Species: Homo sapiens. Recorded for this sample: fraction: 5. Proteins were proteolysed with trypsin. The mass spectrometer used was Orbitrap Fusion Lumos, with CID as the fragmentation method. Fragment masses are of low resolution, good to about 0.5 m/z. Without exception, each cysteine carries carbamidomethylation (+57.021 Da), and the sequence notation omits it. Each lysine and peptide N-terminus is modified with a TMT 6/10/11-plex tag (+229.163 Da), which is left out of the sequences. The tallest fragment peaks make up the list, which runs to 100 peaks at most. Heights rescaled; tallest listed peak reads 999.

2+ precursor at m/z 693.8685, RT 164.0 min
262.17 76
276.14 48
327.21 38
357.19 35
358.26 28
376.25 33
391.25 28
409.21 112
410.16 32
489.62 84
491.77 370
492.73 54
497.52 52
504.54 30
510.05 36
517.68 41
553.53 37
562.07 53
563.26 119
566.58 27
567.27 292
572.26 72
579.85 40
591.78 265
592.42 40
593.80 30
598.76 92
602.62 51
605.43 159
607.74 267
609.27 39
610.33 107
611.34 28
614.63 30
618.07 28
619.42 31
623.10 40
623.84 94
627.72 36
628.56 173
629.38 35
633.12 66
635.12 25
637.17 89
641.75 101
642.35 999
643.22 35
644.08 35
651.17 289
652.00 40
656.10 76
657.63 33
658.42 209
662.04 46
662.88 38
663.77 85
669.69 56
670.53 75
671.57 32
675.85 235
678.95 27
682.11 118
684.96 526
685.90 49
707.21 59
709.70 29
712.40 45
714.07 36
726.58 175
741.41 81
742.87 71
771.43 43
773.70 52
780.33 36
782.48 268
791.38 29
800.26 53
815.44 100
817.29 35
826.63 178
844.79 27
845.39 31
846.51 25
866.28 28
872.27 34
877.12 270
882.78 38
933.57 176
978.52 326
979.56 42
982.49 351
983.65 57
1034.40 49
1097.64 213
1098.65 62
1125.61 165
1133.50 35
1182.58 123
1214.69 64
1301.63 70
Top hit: DFLPLYFGW
Certainty: probable
Chemical formula: C69[13C]4H96N11[15N]O15
Mass error: +0.1 ppm
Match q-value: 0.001
Protein's organism: Homo sapiens
Precursor neutral mass: 1385.722 Da
What each peak is:
262.17	y2
391.25	y3-H2O
409.21	y3
410.16	y3+i
572.26	y4
605.43	b3
684.96	precursor-H2O^2
782.48	y6
815.44	b5
978.52	b6
979.56	b6+i
1097.64	a7
1125.61	b7
1182.58	b8